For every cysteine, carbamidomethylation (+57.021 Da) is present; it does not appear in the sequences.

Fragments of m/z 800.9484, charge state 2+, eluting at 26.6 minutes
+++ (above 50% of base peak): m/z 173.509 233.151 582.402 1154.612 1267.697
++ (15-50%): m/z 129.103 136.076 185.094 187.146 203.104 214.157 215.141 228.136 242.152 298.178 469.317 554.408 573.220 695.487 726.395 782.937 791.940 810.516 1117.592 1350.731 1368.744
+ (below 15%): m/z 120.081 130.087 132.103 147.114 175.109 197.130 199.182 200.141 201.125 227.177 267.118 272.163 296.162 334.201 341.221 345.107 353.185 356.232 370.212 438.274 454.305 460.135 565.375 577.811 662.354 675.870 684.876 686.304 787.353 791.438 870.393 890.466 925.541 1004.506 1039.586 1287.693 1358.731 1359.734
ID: KLNLILDDGGDLTTL [very strong]
Mods: none | Explained intensity: 61% | Organism: Saccharomyces cerevisiae | Neutral mass: 1599.882 Da | Specificity: one end was not made by the enzyme | Residues whose order the peaks leave open: K1-N3
What each peak is: 1154.612 b_11, 233.151 y_2, 582.402 b_5, 1267.697 b_12, 203.104 int. TT, 1368.744 b_13, 695.487 b_6, 215.141 y_2-H2O, 726.395 b_14-H2O²⁺, 185.094 int. TT-H2O, 791.940 precursor-H2O²⁺, 469.317 b_4, 810.516 b_7, 1350.731 b_13-H2O, 228.136 int. LN, 554.408 a_5, 199.182 int. LI-CO, 684.876 b_13²⁺, 334.201 y_3, 925.541 b_8, 341.221 int. LNL, 175.109 int. TT-CO, 577.811 b_11²⁺, 132.103 y_1, 1039.586 b_10, 227.177 int. LI, 565.375 b_5-NH3, 345.107 int. DDGG, 200.141 int. LN-CO, 675.870 b_13-H2O²⁺, 454.305 int. LNLI, 356.232 b_3

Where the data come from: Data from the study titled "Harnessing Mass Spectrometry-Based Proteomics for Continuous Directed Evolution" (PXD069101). In terms of species, the sample is from Saccharomyces cerevisiae. The sample: method: nano C18 LC, Orbitrap Fusion DDA, label-free. Proteins were cut into peptides with trypsin. The fragments were produced by HCD.